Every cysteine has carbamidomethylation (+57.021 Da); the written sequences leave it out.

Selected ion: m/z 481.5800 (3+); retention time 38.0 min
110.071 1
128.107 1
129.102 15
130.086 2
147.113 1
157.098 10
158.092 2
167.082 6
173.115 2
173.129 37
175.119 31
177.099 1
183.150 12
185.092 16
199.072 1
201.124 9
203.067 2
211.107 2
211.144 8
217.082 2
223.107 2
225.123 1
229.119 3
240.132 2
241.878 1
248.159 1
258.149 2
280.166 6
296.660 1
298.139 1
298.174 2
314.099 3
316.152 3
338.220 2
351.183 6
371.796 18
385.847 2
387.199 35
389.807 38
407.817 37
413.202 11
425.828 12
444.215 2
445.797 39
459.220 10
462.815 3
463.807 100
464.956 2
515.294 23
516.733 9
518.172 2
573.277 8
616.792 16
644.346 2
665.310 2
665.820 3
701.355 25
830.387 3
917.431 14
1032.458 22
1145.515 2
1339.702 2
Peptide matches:
* LPSIDSEGEKPDR | 90%
Modifications: none
Molecular formula: C60H99N17O24
Calculated monoisotopic mass: 1441.7049 Da
Precursor error: +9.2 ppm
Backbone bonds with an ion: 8 of 12
Protein's organism: Homo sapiens
Observed mass: 1441.718 Da
Matched peaks:
175.119 → y1+
387.199 → y3+
515.294 → y4+
258.149 → y4++
701.355 → y6+
351.183 → y6++
917.431 → y8+
459.220 → y8++
1032.458 → y9+
516.733 → y9++
573.277 → y10++
616.792 → y11++
211.144 → b2+
298.174 → b3+
158.092 → y1-NH3+
280.166 → b3-H2O+
183.150 → a2+
298.139 → SID-H2O internal
316.152 → SID internal
413.202 → PSID internal

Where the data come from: The sample under study is from Homo sapiens. How were the ions fragmented? By HCD.